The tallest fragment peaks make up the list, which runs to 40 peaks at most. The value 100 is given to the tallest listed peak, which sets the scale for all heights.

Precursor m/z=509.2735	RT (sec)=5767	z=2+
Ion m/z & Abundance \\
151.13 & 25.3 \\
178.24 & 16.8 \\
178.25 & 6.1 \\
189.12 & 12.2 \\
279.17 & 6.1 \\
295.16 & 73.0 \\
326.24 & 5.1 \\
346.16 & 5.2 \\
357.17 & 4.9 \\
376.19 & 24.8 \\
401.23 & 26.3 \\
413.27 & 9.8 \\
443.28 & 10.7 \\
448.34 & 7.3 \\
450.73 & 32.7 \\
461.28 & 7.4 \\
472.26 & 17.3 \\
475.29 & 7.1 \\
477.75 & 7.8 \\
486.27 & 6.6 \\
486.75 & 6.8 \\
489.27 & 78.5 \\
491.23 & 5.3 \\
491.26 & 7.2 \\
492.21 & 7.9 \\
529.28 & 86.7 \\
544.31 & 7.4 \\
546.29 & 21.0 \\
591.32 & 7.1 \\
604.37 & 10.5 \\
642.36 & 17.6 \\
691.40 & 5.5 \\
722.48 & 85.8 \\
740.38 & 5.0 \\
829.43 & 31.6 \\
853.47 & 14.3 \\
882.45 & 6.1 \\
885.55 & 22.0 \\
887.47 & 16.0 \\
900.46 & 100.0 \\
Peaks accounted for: y_2 at 189.12; y_4 at 472.26; y_5 at 529.28; y_6 at 642.36; b_3 at 376.19; b_4 at 489.27; b_5 at 546.29; b_7 at 829.43; b_8 at 900.46; b_8-H2O at 882.45; a_4 at 461.28
Interpretation: FLDLGPWAV
Match probability: 99%
Modified residues: none | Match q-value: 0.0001 | Species: Homo sapiens | Neutral mass: 1016.532 Da | Order taken from the database: F1-D3, P6-W7
Further peaks fit a co-eluting peptide: ILVSPLVYL, charge 2, m/z 508.82; its peaks: y_2 at 295.16; b_3 at 326.24; b_4 at 413.27; y_5 at 604.37; y_6 at 691.40; b_7 at 722.48; b_8 at 885.55

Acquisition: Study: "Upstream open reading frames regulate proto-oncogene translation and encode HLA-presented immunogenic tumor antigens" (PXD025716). Organism(s): Homo sapiens. Sample details: material: CD34-enriched hematopoietic progenitor cells from mobilized blood; clinical group: benign (no hematological malignancy); extract: HLA class I peptides (W6/32 immunoaffinity); method: nano-LC-MS/MS, Orbitrap Fusion Lumos, CID, positive. The peptides were analyzed without enzymatic digestion. Fragmentation: CID.